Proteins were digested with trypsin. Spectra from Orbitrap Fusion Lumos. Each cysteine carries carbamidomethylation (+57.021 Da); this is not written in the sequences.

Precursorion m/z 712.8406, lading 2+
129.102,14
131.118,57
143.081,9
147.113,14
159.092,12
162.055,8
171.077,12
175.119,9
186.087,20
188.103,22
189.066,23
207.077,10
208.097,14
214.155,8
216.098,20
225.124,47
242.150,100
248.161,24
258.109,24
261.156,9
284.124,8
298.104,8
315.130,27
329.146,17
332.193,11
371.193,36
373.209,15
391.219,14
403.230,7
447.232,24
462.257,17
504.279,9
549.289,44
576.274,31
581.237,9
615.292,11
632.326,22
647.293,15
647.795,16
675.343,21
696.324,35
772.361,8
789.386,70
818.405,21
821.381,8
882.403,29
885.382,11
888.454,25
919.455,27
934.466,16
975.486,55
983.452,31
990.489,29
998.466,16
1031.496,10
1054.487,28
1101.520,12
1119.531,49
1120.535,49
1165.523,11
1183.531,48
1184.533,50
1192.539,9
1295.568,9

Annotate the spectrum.
129.10: y1-H2O, 147.11: y1, 159.09: imm(W), 214.16: a2, 225.12: b2-NH3, 242.15: b2, 248.16: y2, 329.15: internal QEA, 371.19: b3, 647.29: y11-H2O++, 647.80: y11-H2O++ isotope, 696.32: y6, 882.40: y7, 983.45: y8, 1054.49: y9, 1165.52: y10-H2O, 1183.53: y10, 1184.53: y10 isotope

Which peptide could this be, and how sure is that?
IQEATWMSTETK
Probability correct: 99%